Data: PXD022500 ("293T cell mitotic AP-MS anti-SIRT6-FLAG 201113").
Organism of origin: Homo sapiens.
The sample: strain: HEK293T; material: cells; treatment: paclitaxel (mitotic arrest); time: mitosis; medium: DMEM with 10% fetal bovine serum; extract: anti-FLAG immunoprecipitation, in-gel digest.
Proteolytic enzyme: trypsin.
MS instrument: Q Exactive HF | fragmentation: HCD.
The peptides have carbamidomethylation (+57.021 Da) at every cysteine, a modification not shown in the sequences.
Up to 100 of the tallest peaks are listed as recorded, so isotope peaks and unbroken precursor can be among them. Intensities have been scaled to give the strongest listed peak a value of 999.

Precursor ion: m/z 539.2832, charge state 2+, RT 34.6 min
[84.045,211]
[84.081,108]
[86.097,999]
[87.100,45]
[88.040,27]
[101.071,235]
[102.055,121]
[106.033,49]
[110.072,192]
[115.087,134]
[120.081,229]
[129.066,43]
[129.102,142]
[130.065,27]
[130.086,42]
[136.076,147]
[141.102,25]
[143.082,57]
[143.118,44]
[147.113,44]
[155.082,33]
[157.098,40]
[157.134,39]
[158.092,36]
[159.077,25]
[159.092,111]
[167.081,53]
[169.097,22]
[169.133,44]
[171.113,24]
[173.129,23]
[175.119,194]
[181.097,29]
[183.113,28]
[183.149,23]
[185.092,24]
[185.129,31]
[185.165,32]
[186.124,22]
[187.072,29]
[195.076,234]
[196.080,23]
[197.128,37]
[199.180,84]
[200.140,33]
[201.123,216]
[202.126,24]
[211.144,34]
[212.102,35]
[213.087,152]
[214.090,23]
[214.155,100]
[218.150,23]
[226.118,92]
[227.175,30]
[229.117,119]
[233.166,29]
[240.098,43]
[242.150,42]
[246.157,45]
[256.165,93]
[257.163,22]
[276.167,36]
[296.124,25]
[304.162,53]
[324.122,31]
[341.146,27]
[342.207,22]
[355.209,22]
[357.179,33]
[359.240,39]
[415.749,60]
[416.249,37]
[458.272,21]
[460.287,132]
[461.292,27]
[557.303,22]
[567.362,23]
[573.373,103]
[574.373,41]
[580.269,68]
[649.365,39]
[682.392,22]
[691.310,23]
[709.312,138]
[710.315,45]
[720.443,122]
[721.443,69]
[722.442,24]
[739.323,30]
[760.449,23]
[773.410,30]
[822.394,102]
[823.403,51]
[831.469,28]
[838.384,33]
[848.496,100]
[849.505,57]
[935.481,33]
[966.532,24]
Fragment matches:
ion	m/z
y1 +R	175.119
y2 +E	304.162
y4 +FE	580.269
y5 +E	709.312
y6 +L	822.394
y7 +L	935.481
b2 +AA	143.082
b3 +L	256.165
y1-NH3	158.092
y5-H2O	691.310
a2	115.087
imm(E-H2O)	84.045
imm(L/I)	86.097
imm(E)	102.055
imm(F)	120.081
imm(L/I) iso1	87.100
y5 iso1	710.315
y6 iso1	823.403
Candidate peptides:
* AALLEFEER, probability 99%
Elemental formula: C48H76N12O16
Monoisotopic mass: 1076.5502 Da
Precursor error: +1.5 ppm
Matched intensity: 37%
Cleavages seen: 6 of 8
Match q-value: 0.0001
Source protein: RNA-binding protein 33 (RBM33, Q96EV2)
Residues: 254-262
Organism: Homo sapiens
Residues whose order the peaks leave open: F6-E7